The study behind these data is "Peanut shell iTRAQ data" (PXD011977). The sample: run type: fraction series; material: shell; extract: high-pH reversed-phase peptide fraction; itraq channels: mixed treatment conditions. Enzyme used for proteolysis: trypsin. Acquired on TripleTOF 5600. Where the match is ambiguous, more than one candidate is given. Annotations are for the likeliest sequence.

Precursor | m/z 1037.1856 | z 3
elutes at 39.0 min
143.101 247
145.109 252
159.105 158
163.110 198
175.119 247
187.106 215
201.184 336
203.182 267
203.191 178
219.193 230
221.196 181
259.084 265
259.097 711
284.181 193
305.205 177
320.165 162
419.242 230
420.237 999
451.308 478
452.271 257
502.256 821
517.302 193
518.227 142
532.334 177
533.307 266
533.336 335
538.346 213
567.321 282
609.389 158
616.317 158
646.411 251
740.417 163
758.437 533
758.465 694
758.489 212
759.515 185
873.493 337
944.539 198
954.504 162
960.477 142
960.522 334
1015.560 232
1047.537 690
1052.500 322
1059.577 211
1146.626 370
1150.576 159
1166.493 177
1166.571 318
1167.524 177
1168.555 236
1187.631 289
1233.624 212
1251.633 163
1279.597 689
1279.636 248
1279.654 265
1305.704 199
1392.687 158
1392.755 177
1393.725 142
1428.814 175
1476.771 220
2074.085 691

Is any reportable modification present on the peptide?
Yes, the peptide carries an iTRAQ 8-plex tag on the N-terminus and deamidation on N19.

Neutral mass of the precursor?
3108.535 Da; that is (m/z − 1.00728) times 3.

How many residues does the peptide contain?
A total of 26 residues.

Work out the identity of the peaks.
y1+ +R	175.119
y4+ +QLT	517.302
y7+ +GAL	758.465
y8+ +N[+0.9840]	873.493
y9+ +S	960.522
y10+ +S	1047.537
y11+ +V	1146.626
y12+ +S	1233.624
y15+ +GDA	1476.771
b1+ +[+304.2054]-F	452.271
b2+ +D	567.321
b6+	1052.500
b7+ +N	1166.571
b8+ +L	1279.636
b9+ +I	1392.687
y7-H2O+	740.417
a8+	1251.633

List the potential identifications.
* [+304.2054]-FDQNNENLIIQGDASVSSN[+0.9840]GALQLTR [almost certain, 99%]

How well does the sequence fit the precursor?
The mass error is -9.0 ppm, as the calculated m/z is 1037.1950.

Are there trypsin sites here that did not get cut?
No site was missed.

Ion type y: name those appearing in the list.
y1, y4, y7, y8, y9, y10, y11, y12 and y15.

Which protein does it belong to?
Agglutinin (DS421_19g665300, A0A6B9VCJ7), residues 40 to 65.